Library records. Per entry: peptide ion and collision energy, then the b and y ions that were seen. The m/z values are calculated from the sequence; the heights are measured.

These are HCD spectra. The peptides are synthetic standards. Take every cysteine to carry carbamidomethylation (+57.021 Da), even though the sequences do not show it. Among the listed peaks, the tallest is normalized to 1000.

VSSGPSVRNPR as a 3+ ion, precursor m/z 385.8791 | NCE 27
[175.119, 18] (y1+)
[187.108, 31] (b2+)
[272.172, 15] (y2+)
[364.712, 4] (y6++)
[385.711, 10] (b8++)
[386.215, 25] (y3+)
[413.238, 28] (y7++)
[441.749, 79] (y8++)
[485.265, 474] (y9++)
[528.781, 1000] (y10++)

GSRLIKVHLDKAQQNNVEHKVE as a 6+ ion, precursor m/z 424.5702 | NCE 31
[145.061, 47] (b2+)
[148.060, 584] (y1+)
[151.085, 32] (b3++)
[207.627, 11] (b4++)
[247.129, 134] (y2+)
[256.645, 319] (y4++)
[264.169, 21] (b5++)
[297.856, 105] (b8+++)
[301.162, 605] (b3+)
[321.166, 56] (y5++)
[335.550, 16] (b9+++)
[366.184, 111] (y9+++)
[370.701, 100] (y6++)
[373.893, 190] (b10+++)
[375.224, 553] (y3+)
[377.750, 63] (b7++)
[414.246, 435] (b4+)
[416.591, 37] (b11+++)
[427.722, 130] (y7++)
[440.270, 66] (b12+++)
[446.280, 1000] (b8++)
[475.248, 24] (y12+++)
[482.956, 154] (b13+++)
[484.743, 87] (y8++)
[502.822, 120] (b9++)
[512.283, 688] (y4+)
[513.590, 65] (y13+++)
[525.642, 64] (b14+++)
[527.330, 159] (b5+)
[548.773, 26] (y9++)
[560.335, 361] (b10++)
[563.657, 212] (b15+++)
[596.971, 73] (y15+++)
[601.671, 122] (b16+++)
[641.325, 239] (y5+)
[648.321, 23] (y11++)
[655.425, 94] (b6+)
[659.901, 36] (b12++)
[723.931, 59] (b13++)
[740.394, 48] (y6+)
[754.493, 54] (b7+)

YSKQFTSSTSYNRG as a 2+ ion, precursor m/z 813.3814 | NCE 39
[232.140, 84] (y2+)
[251.103, 171] (b2+)
[507.256, 127] (b4+)
[509.247, 84] (y4+)
[596.279, 172] (y5+)
[697.326, 176] (y6+)
[784.358, 256] (y7+)
[871.390, 599] (y8+)
[972.438, 743] (y9+)
[1119.506, 1000] (y10+)
[1247.565, 520] (y11+)